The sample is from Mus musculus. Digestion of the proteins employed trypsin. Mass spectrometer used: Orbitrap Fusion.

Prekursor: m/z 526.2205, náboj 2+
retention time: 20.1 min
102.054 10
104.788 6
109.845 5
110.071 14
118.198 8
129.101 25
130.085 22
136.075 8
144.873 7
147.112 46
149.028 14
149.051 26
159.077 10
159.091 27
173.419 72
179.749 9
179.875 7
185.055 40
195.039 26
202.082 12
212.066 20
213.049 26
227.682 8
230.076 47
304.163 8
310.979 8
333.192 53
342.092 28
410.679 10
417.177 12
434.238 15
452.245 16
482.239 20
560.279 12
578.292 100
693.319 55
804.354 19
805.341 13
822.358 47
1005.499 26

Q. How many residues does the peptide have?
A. Residue count: 9.

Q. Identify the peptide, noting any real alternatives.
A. {"DNEDGSTWK": "99%"}

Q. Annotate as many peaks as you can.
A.
imm E 102.054
y1-H2O 129.101
y1-NH3 130.085
y1 147.112
imm W 159.091
a2 202.082
b2-H2O 212.066
b2-NH3 213.049
b2 230.076
y2 333.192
b3-NH3 342.092
y3 434.238
y5-H2O 560.279
y5 578.292
y6 693.319
y7-H2O 804.354
y7 822.358

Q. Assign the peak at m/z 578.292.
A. Assignment for m/z 578.292: y5, i.e. the last 5 residues (GSTWK), charge 1+.